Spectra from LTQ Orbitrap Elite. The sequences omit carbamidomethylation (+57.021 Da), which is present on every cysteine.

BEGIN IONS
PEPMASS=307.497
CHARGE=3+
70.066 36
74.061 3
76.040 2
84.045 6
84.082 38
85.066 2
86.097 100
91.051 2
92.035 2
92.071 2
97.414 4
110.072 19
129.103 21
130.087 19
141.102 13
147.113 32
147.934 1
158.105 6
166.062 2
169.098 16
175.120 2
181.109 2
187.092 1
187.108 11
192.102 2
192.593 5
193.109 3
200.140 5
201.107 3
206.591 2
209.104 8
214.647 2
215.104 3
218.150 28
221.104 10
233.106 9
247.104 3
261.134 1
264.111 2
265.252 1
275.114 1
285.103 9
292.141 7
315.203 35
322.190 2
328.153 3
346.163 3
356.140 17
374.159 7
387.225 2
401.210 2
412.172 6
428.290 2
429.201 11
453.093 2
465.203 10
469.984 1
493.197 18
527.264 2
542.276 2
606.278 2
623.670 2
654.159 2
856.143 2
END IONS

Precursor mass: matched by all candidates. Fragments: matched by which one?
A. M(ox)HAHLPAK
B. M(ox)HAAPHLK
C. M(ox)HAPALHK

Candidate A. Matched b and y ion counts: 13 for A, 5 for B and 5 for C.

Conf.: 0.99
Fragment ions:
  147.113 y1
  74.061 y1^2+
  218.150 y2
  315.203 y3
  158.105 y3^2+
  428.290 y4
  214.647 y4^2+
  387.225 y7^2+
  285.103 b2
  356.140 b3
  493.197 b4
  247.104 b4^2+
  606.278 b5
  129.103 y1-H2O
  130.087 y1-NH3
  200.140 y2-H2O
  221.104 b2-CH4SO
  292.141 b3-CH4SO
  429.201 b4-CH4SO
  465.203 a4
  141.102 int(PA-CO)
  169.098 int(PA)
  181.109 int(HA-CO)
  209.104 int(HA)
  322.190 int(AHL)
  346.163 int(HAH)
  70.066 immonium P
  84.082 immonium K-NH3
  86.097 immonium L/I
  110.072 immonium H